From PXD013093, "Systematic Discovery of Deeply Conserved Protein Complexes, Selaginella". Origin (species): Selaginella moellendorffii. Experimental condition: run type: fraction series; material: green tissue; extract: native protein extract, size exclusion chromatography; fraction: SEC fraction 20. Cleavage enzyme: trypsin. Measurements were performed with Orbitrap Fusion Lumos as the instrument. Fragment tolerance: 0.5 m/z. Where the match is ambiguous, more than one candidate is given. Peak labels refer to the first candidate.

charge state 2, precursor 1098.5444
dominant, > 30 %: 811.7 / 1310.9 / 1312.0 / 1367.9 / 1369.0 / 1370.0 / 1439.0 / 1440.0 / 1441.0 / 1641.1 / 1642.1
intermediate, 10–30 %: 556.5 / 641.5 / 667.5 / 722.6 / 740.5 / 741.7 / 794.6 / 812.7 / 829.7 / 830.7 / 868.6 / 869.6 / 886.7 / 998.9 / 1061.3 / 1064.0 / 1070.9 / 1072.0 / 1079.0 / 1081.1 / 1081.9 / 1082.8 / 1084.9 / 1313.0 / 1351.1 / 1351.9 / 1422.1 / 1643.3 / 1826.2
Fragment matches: 556.5: y5, 1310.9: y12, 1367.9: y13, 1439.0: y14, 998.9: y19²⁺, 829.7: b8, 886.7: b9, 1641.1: b16, 667.5: y6-NH3, 794.6: y7-H2O, 641.5: b6-H2O, 740.5: b7-H2O, 811.7: b8-H2O, 868.6: b9-H2O, 741.7: b7-H2O M+1, 869.6: b9-H2O M+1, 1369.0: y13 M+1, 1440.0: y14 M+1, 1642.1: b16 M+1
First choice: TVEVETVAGPENGTQQPSPQK
How sure: 90%
Chemical formula: C92H150N26O36
Error: +1.7 ppm
Cleavages seen: 5 of 20
Protein: Survival protein SurE-like phosphatase/nucleotidase domain-containing protein (SELMODRAFT_441080, D8RHP7)
Protein positions: 280-300
Species: Selaginella moellendorffii
Residues the ladder does not order: T1-V2, E3-V7, P10-Q16, P17-K21